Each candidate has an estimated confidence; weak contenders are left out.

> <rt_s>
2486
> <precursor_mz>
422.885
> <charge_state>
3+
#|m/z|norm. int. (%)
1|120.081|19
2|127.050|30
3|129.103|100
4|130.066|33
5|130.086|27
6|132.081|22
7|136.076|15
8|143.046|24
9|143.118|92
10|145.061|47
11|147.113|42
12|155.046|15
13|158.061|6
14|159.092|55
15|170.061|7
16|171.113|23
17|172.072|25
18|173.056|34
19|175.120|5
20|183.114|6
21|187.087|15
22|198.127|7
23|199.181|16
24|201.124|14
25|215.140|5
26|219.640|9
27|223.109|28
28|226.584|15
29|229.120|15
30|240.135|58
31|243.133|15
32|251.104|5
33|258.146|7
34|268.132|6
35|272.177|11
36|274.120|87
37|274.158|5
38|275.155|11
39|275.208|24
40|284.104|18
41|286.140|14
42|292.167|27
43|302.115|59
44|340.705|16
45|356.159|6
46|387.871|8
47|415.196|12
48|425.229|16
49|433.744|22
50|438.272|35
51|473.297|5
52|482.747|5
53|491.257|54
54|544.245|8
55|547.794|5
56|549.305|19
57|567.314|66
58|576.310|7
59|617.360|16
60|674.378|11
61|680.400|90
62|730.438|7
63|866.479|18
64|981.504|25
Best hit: DGIDWLEYKK 99%
Modified residues: none
Calculated mass: 1265.6292 Da
Explained intensity: 74%
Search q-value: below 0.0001
Matched peaks: {"129.10": "y1-18", "143.12": "int. GI-28", "680.40": "y5", "274.12": "int. DW-28", "567.31": "y4", "302.12": "int. DW", "159.09": "imm(W)", "491.26": "y7^2", "145.06": "a2", "147.11": "y1", "438.27": "y3", "173.06": "b2", "292.17": "int. YK", "130.09": "y1-17", "981.50": "y7", "275.21": "y2", "171.11": "int. GI", "433.74": "y6^2", "549.31": "y4-18", "866.48": "y6", "425.23": "y6-17^2", "340.71": "y5^2", "155.05": "b2-18", "136.08": "imm(Y)", "229.12": "int. ID", "243.13": "int. LE", "201.12": "int. ID-28", "286.14": "b3", "415.20": "int. IDW", "275.16": "y4-18^2", "219.64": "y3^2", "544.25": "int. DWLE", "258.15": "a3", "576.31": "y9^2", "268.13": "b3-18", "482.75": "y7-17^2", "547.79": "y8^2", "215.14": "int. LE-28"}

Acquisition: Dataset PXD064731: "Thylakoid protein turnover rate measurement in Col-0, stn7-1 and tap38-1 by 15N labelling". This sample is of Arabidopsis thaliana origin. Thylakoid proteins reduced (TCEP), alkylated (iodoacetamide), trypsin in-solution digest, C18 desalting; nano-LC (Ultimate 3000, PepMap C18) on Orbitrap Exploris 240 with a long acetonitrile gradient; 15N metabolic labelling for turnover. Sample conditions: strain: Col-0; genotype: wild type; treatment: 15N metabolic labelling. Enzymatic digestion was performed using trypsin. Setup: Orbitrap Exploris 240, HCD.